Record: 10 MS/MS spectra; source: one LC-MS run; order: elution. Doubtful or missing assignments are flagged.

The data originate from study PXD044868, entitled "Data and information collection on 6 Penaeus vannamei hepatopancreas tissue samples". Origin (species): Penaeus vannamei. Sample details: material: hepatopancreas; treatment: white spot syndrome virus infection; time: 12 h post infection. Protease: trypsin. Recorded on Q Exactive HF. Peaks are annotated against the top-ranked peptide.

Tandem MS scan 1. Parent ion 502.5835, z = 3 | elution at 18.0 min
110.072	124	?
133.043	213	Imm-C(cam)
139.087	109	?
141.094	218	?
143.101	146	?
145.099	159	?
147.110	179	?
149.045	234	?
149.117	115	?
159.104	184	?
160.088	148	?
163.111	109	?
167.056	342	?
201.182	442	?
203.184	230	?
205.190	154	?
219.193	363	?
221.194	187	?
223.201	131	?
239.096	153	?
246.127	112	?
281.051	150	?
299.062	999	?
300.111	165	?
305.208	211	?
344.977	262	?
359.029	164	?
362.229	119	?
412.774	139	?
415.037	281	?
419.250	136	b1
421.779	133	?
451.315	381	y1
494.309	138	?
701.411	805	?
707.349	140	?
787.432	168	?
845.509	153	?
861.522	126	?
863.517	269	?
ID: (+304.21)-NC(+57.02)GC(+57.02)C(+57.02)VK(+304.21) (prob. 90%)
Calculated mass: 1504.7410 Da | Matched intensity: 8% | Cleavages seen: 2 of 6 | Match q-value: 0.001 | Protein match: Uncharacterized protein (C7M84_022409, A0A3R7QN51) | Order not shown by the fragments: C2-V6

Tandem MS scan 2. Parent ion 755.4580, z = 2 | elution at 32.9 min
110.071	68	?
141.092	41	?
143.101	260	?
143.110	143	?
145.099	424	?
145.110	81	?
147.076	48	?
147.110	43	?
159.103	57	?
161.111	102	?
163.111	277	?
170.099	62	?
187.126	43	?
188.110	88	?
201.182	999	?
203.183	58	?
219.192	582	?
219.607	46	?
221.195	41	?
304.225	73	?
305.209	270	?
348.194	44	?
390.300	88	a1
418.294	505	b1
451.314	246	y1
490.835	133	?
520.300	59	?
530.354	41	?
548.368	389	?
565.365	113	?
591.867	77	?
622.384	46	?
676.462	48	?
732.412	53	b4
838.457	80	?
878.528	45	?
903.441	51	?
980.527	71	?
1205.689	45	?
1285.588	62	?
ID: (+304.21)-LNAEVEVK(+304.21) (prob. 90%)
Calculated mass: 1508.9024 Da | Matched intensity: 15% | Cleavages seen: 3 of 7 | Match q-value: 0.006 | Protein match: TEP1-F (C7M84_021514, A0A3R7PBU1) | Order not shown by the fragments: N2-E4, V5-V7

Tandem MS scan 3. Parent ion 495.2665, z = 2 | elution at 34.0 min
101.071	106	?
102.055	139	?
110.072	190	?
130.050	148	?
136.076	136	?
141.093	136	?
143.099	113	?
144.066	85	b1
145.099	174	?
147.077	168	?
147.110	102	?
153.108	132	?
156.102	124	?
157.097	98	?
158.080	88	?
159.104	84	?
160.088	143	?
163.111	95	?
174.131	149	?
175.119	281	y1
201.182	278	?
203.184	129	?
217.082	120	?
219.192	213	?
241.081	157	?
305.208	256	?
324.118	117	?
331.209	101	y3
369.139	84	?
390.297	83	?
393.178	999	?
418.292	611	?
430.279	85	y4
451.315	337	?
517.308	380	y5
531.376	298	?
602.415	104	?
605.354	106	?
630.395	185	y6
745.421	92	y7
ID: (+42.01)-TTDISVGVR (prob. 99%)
Calculated mass: 988.5189 Da | Matched intensity: 16% | Cleavages seen: 7 of 8 | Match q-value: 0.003 | Protein match: Spectrin beta chain (C7M84_024728, A0A423U089) | Order not shown by the fragments: G7-V8

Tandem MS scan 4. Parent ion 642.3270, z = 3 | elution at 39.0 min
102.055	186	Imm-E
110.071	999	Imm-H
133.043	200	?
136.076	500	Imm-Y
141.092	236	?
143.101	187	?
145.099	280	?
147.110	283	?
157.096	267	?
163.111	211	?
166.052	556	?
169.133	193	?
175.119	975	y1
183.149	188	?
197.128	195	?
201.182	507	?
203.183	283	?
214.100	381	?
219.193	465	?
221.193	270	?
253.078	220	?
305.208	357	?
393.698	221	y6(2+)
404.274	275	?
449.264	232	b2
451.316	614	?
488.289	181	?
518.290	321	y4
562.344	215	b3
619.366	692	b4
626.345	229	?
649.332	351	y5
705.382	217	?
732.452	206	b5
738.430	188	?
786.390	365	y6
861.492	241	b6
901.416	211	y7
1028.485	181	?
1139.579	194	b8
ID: (+304.21)-GSIGIEYDHMTLER (prob. 99%)
Calculated mass: 1923.9667 Da | Matched intensity: 45% | Cleavages seen: 10 of 13 | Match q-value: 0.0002 | Protein match: Creatinase N-terminal domain-containing protein (C7M84_005727, A0A423TGY5) | Order not shown by the fragments: G1-S2, T11-E13

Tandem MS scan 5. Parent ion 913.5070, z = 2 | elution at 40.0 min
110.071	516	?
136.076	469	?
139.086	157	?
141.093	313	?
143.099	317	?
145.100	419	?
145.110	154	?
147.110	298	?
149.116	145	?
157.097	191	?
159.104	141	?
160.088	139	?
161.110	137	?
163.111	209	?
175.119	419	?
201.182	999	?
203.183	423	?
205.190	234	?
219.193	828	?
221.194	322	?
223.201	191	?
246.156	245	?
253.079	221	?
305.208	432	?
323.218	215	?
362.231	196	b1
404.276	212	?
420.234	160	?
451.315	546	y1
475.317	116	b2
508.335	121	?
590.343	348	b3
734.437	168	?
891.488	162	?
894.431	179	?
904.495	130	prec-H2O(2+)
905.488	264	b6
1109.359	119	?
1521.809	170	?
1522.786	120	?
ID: (+304.21)-GLDLSDLQNDK(+304.21) (prob. 90%)
Calculated mass: 1825.0043 Da | Matched intensity: 14% | Cleavages seen: 5 of 10 | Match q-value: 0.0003 | Protein match: Acyl-CoA delta-9 desaturase (C7M84_001832, A0A3R7PWP1) | Order not shown by the fragments: L4-D6, L7-D10

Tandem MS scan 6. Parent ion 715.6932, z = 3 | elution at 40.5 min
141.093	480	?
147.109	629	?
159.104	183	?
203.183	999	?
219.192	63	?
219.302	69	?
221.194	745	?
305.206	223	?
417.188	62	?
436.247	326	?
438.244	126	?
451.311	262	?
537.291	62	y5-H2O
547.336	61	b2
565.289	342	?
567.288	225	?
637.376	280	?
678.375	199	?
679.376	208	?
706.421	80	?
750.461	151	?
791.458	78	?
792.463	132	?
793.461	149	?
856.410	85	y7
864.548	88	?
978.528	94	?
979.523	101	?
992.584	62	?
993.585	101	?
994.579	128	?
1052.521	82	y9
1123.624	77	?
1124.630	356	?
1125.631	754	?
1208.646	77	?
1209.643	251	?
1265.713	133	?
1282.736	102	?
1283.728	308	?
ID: (+304.21)-EIVESAC(+57.02)PVWDATHAR (prob. 60%)

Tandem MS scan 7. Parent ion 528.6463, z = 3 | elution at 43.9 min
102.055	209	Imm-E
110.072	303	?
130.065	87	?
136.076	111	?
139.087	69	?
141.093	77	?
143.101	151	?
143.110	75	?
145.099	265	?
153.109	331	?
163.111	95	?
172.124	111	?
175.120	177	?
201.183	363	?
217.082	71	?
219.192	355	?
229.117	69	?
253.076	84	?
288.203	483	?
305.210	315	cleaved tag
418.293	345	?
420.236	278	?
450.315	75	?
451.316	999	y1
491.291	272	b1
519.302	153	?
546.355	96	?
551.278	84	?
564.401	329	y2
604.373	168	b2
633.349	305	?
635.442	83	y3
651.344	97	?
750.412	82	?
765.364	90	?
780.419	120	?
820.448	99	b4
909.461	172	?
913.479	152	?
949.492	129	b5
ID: (+304.21)-WLSEEALK(+304.21) (prob. 99%)
Calculated mass: 1582.9180 Da | Matched intensity: 33% | Cleavages seen: 6 of 7 | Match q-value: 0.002 | Order not shown by the fragments: S3-E4

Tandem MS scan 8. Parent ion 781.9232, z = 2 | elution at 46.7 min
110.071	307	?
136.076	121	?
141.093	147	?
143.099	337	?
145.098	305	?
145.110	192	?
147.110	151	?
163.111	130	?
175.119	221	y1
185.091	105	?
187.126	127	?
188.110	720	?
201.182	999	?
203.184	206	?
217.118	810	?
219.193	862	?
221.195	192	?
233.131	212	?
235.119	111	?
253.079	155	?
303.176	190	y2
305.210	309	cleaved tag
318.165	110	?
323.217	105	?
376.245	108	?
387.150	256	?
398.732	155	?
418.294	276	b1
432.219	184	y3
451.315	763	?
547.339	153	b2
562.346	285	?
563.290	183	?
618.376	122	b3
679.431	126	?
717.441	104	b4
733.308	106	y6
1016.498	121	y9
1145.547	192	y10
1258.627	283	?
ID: (+304.21)-LEAVLGEDEQR (prob. 99%)
Calculated mass: 1561.8255 Da | Matched intensity: 19% | Cleavages seen: 8 of 10 | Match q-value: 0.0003 | Protein match: Clotting protein (C7M84_016269, A0A3R7LVQ6) | Order not shown by the fragments: G6-D8

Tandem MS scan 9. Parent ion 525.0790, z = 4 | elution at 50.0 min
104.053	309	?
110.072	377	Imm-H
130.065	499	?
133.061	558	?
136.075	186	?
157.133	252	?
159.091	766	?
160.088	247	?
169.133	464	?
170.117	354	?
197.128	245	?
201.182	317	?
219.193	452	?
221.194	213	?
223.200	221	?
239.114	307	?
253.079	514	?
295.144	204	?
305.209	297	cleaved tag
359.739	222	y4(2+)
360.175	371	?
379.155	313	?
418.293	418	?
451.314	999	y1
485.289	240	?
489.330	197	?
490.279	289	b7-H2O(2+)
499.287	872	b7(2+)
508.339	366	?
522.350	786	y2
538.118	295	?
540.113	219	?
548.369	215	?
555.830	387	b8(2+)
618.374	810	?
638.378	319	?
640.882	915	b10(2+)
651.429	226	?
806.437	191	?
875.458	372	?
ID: (+304.21)-AVQVASHILGVPVAK(+304.21) (prob. 90%)
Calculated mass: 2096.2931 Da | Matched intensity: 33% | Cleavages seen: 6 of 14 | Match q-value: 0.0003 | Protein match: Xanthine dehydrogenase (C7M84_013571, A0A3R7NW33) | Order not shown by the fragments: A1-H7, L9-G10, P12-V13

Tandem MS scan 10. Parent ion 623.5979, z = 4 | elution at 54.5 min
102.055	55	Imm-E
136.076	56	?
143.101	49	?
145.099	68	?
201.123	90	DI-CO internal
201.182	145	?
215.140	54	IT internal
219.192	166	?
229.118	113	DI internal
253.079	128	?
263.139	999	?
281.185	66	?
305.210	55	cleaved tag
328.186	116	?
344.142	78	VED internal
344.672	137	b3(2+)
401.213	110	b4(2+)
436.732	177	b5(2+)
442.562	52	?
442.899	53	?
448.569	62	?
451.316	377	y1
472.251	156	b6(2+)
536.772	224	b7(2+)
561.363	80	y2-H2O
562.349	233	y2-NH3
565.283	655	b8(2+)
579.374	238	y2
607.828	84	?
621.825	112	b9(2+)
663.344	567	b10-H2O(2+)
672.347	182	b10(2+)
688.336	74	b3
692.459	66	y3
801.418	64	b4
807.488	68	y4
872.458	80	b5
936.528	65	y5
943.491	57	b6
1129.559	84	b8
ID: (+304.21)-MHDIAAEGITIVEDIQK(+304.21) (prob. 99%)
Calculated mass: 2490.3613 Da | Matched intensity: 68% | Cleavages seen: 13 of 16 | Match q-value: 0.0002 | Protein match: Syntaxin-binding protein 1 (C7M84_015566, A0A3R7MTA5) | Order not shown by the fragments: M1-D3, I11-V12